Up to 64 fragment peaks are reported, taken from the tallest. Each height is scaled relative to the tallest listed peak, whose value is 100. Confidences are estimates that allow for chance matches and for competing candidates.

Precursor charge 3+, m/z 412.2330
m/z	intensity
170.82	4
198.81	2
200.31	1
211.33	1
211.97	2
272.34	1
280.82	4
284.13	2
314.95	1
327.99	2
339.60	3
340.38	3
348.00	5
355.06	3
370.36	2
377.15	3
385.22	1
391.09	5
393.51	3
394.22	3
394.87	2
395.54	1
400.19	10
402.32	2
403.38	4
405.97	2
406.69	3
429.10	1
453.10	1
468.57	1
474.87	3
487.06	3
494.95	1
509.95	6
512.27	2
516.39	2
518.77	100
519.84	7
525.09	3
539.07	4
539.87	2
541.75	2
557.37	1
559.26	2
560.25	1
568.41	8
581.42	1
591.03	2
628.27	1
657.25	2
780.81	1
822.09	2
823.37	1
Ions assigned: 518.77 = y8++; 568.41 = y9++
First choice: VVTLM[Oxidation]DKKER
Match confidence: 99%
Runners-up: n/a
Mods: oxidation on M5
Calculated monoisotopic mass: 1233.6751 Da
Precursor error: +1.7 ppm
Explained intensity: 46%
Bond coverage: 2 of 9
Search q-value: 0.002
Protein: Hypoxanthine phosphoribosyltransferase (C8U37_10339, A0A2T5IP94)
Taxon: Trichococcus patagoniensis
Stretches of unproven order: T3-R10

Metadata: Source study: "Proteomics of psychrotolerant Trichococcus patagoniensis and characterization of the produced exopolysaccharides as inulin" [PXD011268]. Taxonomy: Trichococcus patagoniensis. Conditions of this sample: strain: DSM 18806T; material: cells; treatment: growth at 30 °C; extract: French press lysate, in-gel tryptic digest; fraction: gel slice d. Digestion enzyme: trypsin. Instrument: LTQ Orbitrap (fragmentation by CID). Expect fragment mass errors of up to 0.5 m/z.